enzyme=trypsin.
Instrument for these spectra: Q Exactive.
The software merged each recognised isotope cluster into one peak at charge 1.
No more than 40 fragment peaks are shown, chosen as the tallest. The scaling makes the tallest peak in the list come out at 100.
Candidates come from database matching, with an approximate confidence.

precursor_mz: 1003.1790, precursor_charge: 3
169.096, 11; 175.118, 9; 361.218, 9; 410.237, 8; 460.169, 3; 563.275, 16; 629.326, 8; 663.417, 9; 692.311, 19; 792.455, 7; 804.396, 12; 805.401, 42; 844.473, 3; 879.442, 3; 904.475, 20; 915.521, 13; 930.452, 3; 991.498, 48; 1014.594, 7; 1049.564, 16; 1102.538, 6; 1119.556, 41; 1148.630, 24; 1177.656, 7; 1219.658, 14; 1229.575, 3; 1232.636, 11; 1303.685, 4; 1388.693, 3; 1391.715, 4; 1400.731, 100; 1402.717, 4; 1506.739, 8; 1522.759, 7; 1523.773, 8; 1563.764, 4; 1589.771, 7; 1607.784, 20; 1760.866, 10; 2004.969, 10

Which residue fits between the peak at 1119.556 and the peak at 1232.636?
Difference 113.080, in line with leucine or isoleucine (L/I) (residue mass 113.084).

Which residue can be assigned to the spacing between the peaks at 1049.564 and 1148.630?
Observed 99.066, residue mass 99.068, matched to valine (V).

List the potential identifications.
ISLLHVEQEVAGDDTPALQSVLESDSVR, 99%

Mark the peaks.
175.118 y1+, 361.218 y3+, 563.275 y5+, 692.311 y6+, 805.401 y7+, 904.475 y8+, 991.498 y9+, 1119.556 y10+, 1232.636 y11+, 1303.685 y12+, 1400.731 y13+, 930.452 y18++, 663.417 b6+, 792.455 b7+, 1049.564 b9+, 1148.630 b10+, 1219.658 b11+, 1391.715 b13+, 1506.739 b14+, 1607.784 b15+, 804.396 b15++, 1102.538 y10-NH3+, 1589.771 b15-H2O+, 879.442 b17-H2O++, 169.096 int(PA), 410.237 int(PALQ)

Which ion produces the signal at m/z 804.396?
m/z 804.396 is identified as b15++, representing the first 15 residues (ISLLHVEQEVAGDDT), charge 2+.

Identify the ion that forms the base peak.
The peak at m/z 1400.731 is assigned to y13+, which represents the last 13 residues (PALQSVLESDSVR), charge 1+.